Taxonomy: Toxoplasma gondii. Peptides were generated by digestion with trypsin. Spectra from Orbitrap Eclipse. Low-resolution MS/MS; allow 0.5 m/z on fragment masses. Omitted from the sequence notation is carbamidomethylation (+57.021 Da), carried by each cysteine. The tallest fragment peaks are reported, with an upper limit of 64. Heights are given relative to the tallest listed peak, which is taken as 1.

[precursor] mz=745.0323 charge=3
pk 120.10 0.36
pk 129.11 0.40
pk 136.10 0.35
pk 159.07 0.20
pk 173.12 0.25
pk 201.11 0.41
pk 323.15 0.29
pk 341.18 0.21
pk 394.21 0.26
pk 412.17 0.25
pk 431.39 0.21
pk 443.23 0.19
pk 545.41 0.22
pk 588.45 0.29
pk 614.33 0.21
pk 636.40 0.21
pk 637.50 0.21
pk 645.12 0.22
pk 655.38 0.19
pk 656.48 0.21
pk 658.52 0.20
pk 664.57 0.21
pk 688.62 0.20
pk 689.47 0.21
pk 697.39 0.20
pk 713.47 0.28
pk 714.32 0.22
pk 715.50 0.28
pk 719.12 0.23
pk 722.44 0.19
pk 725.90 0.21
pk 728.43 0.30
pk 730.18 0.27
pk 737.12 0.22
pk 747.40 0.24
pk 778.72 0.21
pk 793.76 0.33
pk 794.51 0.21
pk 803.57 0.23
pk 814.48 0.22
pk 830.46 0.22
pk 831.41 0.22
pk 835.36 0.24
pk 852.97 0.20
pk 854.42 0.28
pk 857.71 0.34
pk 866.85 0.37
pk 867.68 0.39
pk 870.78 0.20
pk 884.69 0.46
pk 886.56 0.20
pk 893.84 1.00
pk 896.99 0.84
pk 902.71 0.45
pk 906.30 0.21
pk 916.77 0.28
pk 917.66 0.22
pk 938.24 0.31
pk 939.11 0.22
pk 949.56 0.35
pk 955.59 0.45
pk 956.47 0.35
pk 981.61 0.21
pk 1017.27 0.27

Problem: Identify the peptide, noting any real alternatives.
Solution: EAASAAFEEELAQLHATLM[Oxidation]GK
Conf.: secure, 99%

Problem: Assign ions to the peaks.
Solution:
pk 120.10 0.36 Imm-F
pk 129.11 0.40 y1-H2O
pk 136.10 0.35 n/a
pk 159.07 0.20 n/a
pk 173.12 0.25 a2
pk 201.11 0.41 b2
pk 323.15 0.29 n/a
pk 341.18 0.21 b4-H2O
pk 394.21 0.26 n/a
pk 412.17 0.25 b5-H2O
pk 431.39 0.21 n/a
pk 443.23 0.19 n/a
pk 545.41 0.22 n/a
pk 588.45 0.29 n/a
pk 614.33 0.21 n/a
pk 636.40 0.21 y6
pk 637.50 0.21 n/a
pk 645.12 0.22 n/a
pk 655.38 0.19 n/a
pk 656.48 0.21 n/a
pk 658.52 0.20 n/a
pk 664.57 0.21 y12^2+
pk 688.62 0.20 n/a
pk 689.47 0.21 n/a
pk 697.39 0.20 n/a
pk 713.47 0.28 n/a
pk 714.32 0.22 n/a
pk 715.50 0.28 n/a
pk 719.12 0.23 n/a
pk 722.44 0.19 n/a
pk 725.90 0.21 n/a
pk 728.43 0.30 n/a
pk 730.18 0.27 n/a
pk 737.12 0.22 n/a
pk 747.40 0.24 n/a
pk 778.72 0.21 n/a
pk 793.76 0.33 y14^2+
pk 794.51 0.21 n/a
pk 803.57 0.23 n/a
pk 814.48 0.22 n/a
pk 830.46 0.22 n/a
pk 831.41 0.22 n/a
pk 835.36 0.24 b16^2+
pk 852.97 0.20 n/a
pk 854.42 0.28 n/a
pk 857.71 0.34 n/a
pk 866.85 0.37 y15^2+
pk 867.68 0.39 n/a
pk 870.78 0.20 n/a
pk 884.69 0.46 n/a
pk 886.56 0.20 y8
pk 893.84 1.00 n/a
pk 896.99 0.84 n/a
pk 902.71 0.45 y16^2+
pk 906.30 0.21 b9
pk 916.77 0.28 n/a
pk 917.66 0.22 n/a
pk 938.24 0.31 y17^2+
pk 939.11 0.22 n/a
pk 949.56 0.35 n/a
pk 955.59 0.45 n/a
pk 956.47 0.35 n/a
pk 981.61 0.21 y18^2+
pk 1017.27 0.27 y19^2+